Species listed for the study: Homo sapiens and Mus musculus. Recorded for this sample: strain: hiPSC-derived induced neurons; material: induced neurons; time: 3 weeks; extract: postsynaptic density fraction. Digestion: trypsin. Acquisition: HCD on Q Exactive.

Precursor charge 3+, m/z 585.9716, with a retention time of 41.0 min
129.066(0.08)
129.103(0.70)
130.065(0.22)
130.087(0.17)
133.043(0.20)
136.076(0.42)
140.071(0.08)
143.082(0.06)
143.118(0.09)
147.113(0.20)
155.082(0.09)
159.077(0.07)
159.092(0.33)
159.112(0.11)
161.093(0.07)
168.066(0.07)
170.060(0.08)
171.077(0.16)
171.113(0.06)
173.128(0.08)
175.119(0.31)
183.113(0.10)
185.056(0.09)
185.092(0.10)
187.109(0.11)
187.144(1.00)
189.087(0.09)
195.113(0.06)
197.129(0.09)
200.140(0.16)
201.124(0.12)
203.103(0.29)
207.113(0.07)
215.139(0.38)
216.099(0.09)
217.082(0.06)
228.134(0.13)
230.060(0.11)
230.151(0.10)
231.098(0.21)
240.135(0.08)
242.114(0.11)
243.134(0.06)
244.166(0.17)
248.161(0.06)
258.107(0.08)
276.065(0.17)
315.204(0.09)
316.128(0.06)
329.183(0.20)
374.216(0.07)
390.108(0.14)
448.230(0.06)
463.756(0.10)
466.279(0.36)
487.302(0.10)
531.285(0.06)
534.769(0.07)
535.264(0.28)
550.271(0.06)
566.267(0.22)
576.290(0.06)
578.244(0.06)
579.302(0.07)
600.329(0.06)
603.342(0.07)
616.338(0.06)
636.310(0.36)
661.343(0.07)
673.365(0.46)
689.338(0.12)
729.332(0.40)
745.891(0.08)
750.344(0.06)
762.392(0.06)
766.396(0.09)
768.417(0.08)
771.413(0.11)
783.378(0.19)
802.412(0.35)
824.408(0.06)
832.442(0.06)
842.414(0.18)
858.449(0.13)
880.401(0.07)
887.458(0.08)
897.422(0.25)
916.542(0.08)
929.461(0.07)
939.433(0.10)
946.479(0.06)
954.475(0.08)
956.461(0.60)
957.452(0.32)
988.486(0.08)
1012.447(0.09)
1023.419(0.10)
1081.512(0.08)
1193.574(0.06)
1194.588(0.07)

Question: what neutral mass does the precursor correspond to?
It comes to 1754.893 Da, via (m/z − 1.00728) × 3.

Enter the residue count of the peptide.
Residues: 15.

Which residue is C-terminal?
Arginine, R.

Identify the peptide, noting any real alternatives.
KKNPGGWWEGELQAR (99%)

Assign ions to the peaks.
  129.103 b2++
  159.092 immonium W
  175.119 y1
  374.216 y3
  487.302 y4
  616.338 y5
  673.365 y6
  768.417 b7
  802.412 y7
  988.486 y8
Probably co-isolated: TINLYYNNR, 2+, precursor 585.80. Ions: b2 215.139, b3 329.183, y4 566.267, y5 729.332, y6 842.414, y7 956.461